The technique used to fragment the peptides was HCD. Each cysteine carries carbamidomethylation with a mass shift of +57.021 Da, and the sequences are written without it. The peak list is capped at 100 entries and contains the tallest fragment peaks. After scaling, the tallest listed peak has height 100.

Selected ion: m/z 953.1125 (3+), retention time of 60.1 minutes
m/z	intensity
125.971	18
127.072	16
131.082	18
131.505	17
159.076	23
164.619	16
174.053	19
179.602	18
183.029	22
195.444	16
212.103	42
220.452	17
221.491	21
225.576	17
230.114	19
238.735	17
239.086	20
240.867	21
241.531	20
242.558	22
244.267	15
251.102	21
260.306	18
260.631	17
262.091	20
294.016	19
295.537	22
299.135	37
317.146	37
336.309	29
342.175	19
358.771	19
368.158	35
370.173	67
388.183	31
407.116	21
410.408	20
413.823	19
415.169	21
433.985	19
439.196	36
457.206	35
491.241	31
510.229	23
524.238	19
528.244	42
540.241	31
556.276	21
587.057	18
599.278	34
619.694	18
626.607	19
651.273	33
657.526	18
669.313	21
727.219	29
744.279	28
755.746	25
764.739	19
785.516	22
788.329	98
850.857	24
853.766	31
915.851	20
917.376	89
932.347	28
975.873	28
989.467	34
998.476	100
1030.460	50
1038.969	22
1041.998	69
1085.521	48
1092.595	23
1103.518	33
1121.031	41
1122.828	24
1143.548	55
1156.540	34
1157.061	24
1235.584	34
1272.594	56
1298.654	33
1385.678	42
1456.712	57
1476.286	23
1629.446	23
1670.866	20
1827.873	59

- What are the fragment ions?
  {"y4": 491.241, "y5 +C": 651.273, "y6 +H": 788.329, "y7 +E": 917.376, "y9 +LL": 1143.548, "y11 +LE": 1385.678, "y12 +A": 1456.712, "y19^2+": 998.476, "y20^2+ +S": 1041.998, "y21^2+ +S": 1085.521, "y22^2+ +A": 1121.031, "y23^2+ +A": 1156.540, "y25^2+ +SA": 1235.584, "b2 +AS": 159.076, "b3 +A": 230.114, "b4 +S": 317.146, "b5 +A": 388.183, "b17": 1272.594, "b22": 1827.873, "y19-H2O^2+": 989.467, "b3-H2O": 212.103, "b4-H2O": 299.135, "b5-H2O": 370.173, "b6-H2O": 457.206, "b7-H2O": 528.244, "b8-H2O": 599.278, "a2": 131.082}

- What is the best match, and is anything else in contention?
  ASASASAAASSPAGGGAEALELLEHCGVCR 99%

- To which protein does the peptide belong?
  Transcription intermediary factor 1-beta (TRIM28, Q13263), residues 40 to 69.